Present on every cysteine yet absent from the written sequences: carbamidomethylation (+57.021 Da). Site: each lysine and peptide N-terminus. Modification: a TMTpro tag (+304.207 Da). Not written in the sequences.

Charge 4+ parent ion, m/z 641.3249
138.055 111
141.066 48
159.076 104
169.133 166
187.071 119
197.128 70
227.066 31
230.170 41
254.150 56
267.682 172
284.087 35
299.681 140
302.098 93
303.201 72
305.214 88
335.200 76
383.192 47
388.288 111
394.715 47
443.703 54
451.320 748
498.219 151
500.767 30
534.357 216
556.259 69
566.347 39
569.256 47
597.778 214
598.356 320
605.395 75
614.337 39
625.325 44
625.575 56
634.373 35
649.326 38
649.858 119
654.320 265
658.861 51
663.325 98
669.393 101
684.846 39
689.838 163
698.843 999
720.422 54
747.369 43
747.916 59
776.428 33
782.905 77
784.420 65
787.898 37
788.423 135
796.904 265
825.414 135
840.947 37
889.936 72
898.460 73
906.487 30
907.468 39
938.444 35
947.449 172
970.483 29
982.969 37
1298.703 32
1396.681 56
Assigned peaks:
ion	m/z
y_1 +K	451.32
y_2 +M[+15.9949]	598.36
y_2 2+	299.68
y_3 +A	669.39
y_3 2+	335.20
y_4 +D	784.42
y_6 +GE	970.48
b_4 2+	443.70
b_6 2+ +PQ	556.26
b_8 2+ +TL	663.33
b_9 +A	1396.68
b_9 2+	698.84
b_10 2+ +P	747.37
b_11 2+ +V	796.90
b_12 2+ +G	825.41
b_13 2+ +E	889.94
b_14 2+ +D	947.45
b_15 2+ +A	982.97
y_2-CH4SO	534.36
y_2-CH4SO 2+	267.68
y_3-CH4SO	605.40
y_3-CH4SO 2+	303.20
y_4-CH4SO	720.42
y_6-CH4SO	906.49
b_4-H3PO4	788.42
b_4-H3PO4 2+	394.72
b_7-H2O 2+	597.78
b_8-H3PO4 2+	614.34
b_8-H2O 2+	654.32
b_9-H3PO4	1298.70
b_9-H3PO4 2+	649.86
b_9-H2O 2+	689.84
b_11-H3PO4 2+	747.92
b_11-H2O 2+	787.90
b_12-H3PO4 2+	776.43
b_13-H3PO4 2+	840.95
b_14-H3PO4 2+	898.46
b_14-H2O 2+	938.44
p-CH4SO 4+	625.33
internal GE-CO	159.08
internal PV-CO	169.13
internal GE	187.07
internal PV	197.13
internal PVG	254.15
internal GED-H2O	284.09
internal GED	302.10
internal PVGE	383.19
internal PVGED	498.22
internal PVGEDA	569.26
whole tag	305.21
p-CH4SO 4+ 13C	625.58
Suggested sequence: EERS[+79.9663]PQTLAPVGEDAM[+15.9949]K - 0.99
Mods: phosphorylation on S4 and oxidation on M16; Monoisotopic mass: 2561.2694 Da; Matched intensity: 90%; Bond coverage: 11 of 16; Protein match: Symplekin (SYMPK, Q92797); Taxon: Homo sapiens; Order not shown by the fragments: E1-S4, P5-Q6, T7-L8

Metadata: The analysed material came from Homo sapiens. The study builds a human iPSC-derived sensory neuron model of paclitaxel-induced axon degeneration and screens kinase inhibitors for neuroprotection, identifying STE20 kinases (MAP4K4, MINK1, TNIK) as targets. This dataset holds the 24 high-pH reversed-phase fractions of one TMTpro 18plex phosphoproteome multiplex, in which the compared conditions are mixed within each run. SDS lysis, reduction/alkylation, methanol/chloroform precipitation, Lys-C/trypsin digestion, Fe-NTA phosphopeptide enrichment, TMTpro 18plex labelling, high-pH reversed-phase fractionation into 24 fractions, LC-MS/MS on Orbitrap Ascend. Sample conditions: run type: fraction series; extract: Fe-NTA phosphopeptide enrichment; fraction: 19. Proteolytic enzyme: trypsin. Instrument = Orbitrap Ascend; fragmentation = HCD.